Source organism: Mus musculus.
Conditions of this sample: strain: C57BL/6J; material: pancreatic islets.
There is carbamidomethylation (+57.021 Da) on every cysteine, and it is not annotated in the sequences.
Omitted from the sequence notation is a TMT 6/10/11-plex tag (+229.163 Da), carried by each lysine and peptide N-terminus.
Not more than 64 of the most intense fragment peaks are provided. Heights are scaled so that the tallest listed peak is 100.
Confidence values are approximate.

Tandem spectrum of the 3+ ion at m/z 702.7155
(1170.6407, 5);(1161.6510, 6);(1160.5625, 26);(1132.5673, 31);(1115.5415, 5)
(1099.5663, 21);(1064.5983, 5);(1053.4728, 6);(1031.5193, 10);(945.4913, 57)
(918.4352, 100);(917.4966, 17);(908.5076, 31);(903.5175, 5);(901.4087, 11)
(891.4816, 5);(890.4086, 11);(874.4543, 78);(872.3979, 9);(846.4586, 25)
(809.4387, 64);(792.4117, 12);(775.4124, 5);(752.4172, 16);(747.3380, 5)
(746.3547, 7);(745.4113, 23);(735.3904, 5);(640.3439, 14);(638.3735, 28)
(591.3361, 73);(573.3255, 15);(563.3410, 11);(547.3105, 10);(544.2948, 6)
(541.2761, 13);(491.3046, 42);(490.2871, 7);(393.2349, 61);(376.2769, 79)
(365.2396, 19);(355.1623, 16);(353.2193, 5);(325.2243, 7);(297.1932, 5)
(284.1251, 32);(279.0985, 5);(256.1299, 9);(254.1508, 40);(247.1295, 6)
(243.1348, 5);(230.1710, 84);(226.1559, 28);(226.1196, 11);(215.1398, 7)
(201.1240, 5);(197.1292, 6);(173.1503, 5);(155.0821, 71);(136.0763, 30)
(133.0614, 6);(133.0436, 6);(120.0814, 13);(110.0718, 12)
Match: YPTPGEAPGVVGNFN(+0.98)K
Confidence in the match: near certain
Mods: deamidation on N15
Formula: C91[13C]8H150N20[15N]2O28
Error: +2.3 ppm
Backbone bonds with an ion: 14 of 15
Species: Mus musculus
Order not shown by the fragments: P4-G5
What each peak is: {"120.0814": "F immonium", "136.0763": "Y immonium", "155.0821": "internal-PG", "226.1196": "internal-APG", "230.1710": "whole tag", "254.1508": "internal-PGV", "256.1299": "internal-TPG", "284.1251": "internal-PGE", "353.2193": "internal-PGVV", "355.1623": "internal-PGEA", "365.2396": "a1", "376.2769": "y1", "393.2349": "b1", "490.2871": "b2", "491.3046": "y2", "563.3410": "a3", "573.3255": "b3-H2O", "591.3361": "b3", "638.3735": "y3", "735.3904": "y4-NH3", "745.4113": "b5", "752.4172": "y4", "792.4117": "y5-NH3", "809.4387": "y5", "846.4586": "a6", "874.4543": "b6", "891.4816": "y6-NH3", "908.5076": "y6", "917.4966": "a7", "945.4913": "b7", "1064.5983": "y8", "1099.5663": "b9", "1161.6510": "y9"}